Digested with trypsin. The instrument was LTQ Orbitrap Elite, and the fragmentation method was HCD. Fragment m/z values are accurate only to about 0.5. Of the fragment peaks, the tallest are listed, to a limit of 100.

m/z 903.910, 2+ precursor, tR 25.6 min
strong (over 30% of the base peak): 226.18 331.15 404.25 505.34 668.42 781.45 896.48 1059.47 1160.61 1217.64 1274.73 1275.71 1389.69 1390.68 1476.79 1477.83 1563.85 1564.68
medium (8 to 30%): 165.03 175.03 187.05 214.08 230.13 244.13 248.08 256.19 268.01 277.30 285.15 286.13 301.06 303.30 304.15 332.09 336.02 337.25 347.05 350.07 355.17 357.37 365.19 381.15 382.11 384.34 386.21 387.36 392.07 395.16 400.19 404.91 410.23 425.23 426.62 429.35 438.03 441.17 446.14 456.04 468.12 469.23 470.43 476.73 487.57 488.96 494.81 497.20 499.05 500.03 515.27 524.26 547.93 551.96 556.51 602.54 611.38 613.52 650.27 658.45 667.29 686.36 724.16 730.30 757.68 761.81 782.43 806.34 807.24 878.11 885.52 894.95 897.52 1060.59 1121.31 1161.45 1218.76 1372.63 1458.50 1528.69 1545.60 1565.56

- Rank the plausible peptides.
  GSVSSDGGTYDIYTTQR
Reliability: secure

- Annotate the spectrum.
  175.03: y1 | 303.30: y2 | 404.25: y3 | 505.34: y4 | 668.42: y5 | 781.45: y6 | 896.48: y7 | 1059.47: y8 | 1160.61: y9 | 1217.64: y10 | 1274.73: y11 | 1389.69: y12 | 1476.79: y13 | 1563.85: y14 | 244.13: b3 | 331.15: b4 | 1372.63: y12-NH3 | 226.18: b3-H2O | 400.19: b5-H2O | 515.27: b6-H2O | 894.95: prec-H2O 2+ | 897.52: y7 isotope | 1060.59: y8 isotope | 1161.45: y9 isotope | 1218.76: y10 isotope | 1275.71: y11 isotope | 1390.68: y12 isotope | 1477.83: y13 isotope | 1564.68: y14 isotope

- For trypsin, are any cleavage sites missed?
  No site was missed.

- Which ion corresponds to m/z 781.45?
  The peak at m/z 781.45 is y6: the last 6 residues (IYTTQR), charge 1+.